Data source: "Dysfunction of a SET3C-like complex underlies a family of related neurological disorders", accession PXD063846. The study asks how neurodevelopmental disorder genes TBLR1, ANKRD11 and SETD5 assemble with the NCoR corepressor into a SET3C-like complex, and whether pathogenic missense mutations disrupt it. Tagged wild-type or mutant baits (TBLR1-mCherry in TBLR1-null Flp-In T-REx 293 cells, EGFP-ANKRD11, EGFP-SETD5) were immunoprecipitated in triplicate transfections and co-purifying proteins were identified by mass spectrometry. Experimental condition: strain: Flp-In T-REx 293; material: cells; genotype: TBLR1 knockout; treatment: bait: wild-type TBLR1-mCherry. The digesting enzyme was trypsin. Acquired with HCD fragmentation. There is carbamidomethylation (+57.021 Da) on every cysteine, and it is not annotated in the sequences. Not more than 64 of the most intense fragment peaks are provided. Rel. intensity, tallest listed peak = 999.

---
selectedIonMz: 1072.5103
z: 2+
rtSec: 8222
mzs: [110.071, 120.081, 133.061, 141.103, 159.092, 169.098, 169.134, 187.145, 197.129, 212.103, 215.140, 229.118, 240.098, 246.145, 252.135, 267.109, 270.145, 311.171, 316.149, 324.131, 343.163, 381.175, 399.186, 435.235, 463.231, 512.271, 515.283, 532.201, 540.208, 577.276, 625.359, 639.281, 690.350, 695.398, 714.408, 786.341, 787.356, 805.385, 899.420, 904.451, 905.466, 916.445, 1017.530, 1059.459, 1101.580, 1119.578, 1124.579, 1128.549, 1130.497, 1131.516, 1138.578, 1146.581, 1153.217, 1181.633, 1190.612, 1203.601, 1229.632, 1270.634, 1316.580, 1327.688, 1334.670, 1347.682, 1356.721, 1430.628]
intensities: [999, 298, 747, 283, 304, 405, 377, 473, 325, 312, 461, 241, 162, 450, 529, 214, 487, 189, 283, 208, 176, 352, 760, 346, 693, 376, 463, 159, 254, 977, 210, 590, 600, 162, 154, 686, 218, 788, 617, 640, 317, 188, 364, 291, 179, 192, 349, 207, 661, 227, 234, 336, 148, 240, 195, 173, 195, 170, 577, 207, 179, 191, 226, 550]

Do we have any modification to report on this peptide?
No, none.

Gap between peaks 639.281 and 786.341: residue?
They sit 147.060 apart, and that matches phenylalanine (F) (residue mass 147.068).

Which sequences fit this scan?
GHESEVFICAWNPVSDLLA (confident, 99%)

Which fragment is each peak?
immonium H (110.07), immonium F (120.08), immonium W (159.09), int(NPV) (311.17), int(SEV) (316.15), b3 (324.13), int(PVSD) (399.19), int(PVSDL) (512.27), int(CAWN) (532.20), b5 (540.21), int(PVSDLL) (625.36), b6 (639.28), y7 (714.41), b7 (786.34), b8 (899.42), b9 (1059.46), b10 (1130.50), b11 (1316.58), b12 (1430.63)

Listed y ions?
y7.

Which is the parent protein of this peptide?
F-box-like/WD repeat-containing protein TBL1X (Tbl1x, Q9QXE7), residues 180 to 198 (other genes whose proteins hold it: 1).